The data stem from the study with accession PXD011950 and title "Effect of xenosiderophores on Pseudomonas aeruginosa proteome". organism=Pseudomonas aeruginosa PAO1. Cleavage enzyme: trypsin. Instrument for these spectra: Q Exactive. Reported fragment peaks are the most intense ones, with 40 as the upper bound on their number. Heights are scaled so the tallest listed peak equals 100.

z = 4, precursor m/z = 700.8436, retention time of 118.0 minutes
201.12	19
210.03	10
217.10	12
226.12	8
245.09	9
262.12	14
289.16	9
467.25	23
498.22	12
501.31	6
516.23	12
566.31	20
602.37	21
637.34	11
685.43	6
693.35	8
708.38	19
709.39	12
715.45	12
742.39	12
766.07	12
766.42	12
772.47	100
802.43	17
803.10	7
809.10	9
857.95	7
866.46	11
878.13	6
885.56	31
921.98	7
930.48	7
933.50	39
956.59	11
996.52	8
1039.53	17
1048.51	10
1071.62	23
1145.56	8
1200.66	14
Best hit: FNQDAFSMQQADLKKDPQAAPFFR [high, 99%]
Mods: none
Error: +0.5 ppm
Cleavages seen: 11 of 23
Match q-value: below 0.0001
Source protein: Chain-length determining protein (PA0938, Q9I520)
Location: 124-147
Measured neutral mass: 2799.345 Da
Order taken from the database: F1-N2, Q3-F6, S7-M8, A11-D12, L13-K15, P17-Q18, P21-R24
Interpreted peaks: 245.09 [b2-NH3], 262.12 [b2], 467.25 [y8^2], 566.31 [y4], 637.34 [y5], 693.35 [y18^3], 708.38 [y6], 709.39 [y12^2], 802.43 [y14^2], 857.95 [y15-NH3^2], 866.46 [y15^2], 921.98 [y16-NH3^2], 930.48 [y16^2], 933.50 [y8], 1039.53 [y18^2], 1048.51 [y9]